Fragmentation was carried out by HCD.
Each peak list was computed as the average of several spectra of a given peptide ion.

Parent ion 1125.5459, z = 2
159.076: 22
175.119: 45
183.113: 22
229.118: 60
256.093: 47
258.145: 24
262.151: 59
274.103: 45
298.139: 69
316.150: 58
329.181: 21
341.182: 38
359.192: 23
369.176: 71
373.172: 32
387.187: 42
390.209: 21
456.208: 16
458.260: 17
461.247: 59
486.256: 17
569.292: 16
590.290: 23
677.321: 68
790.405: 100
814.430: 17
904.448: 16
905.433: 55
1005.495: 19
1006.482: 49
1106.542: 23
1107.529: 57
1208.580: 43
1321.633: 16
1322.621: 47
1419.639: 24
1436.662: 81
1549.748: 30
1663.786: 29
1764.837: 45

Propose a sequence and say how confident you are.
LDSAVTNLNNTTTN[+0.9840]LSEAQSR
Est. probability: 0.98

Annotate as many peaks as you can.
int. SA 159.076
y1 175.119
b2 229.118
int. DSA-H2O 256.093
int. SAV 258.145
y2 262.151
int. DSA 274.103
b3-H2O 298.139
b3 316.150
int. TNL 329.181
a4 359.192
b4-H2O 369.176
int. DSAV 373.172
b4 387.187
y3 390.209
a5 458.260
y4 461.247
b5 486.256
b6-H2O 569.292
y5 590.290
y6 677.321
y7 790.405
b8 814.430
y8 905.433
y9 1006.482
y10 1107.529
y11 1208.580
y12 1322.621
y13-NH3 1419.639
y13 1436.662
y14 1549.748
y15 1663.786
y16 1764.837

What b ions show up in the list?
b2, b3, b4, b5 and b8.

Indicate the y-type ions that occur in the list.
y1, y2, y3, y4, y5, y6, y7, y8, y9, y10, y11, y12, y13, y14, y15 and y16.

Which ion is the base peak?
What appears at m/z 790.405 is y7, namely the last 7 residues (LSEAQSR), charge 1+.

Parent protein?
Flagellin (fliC, P04949), residues 435 to 455.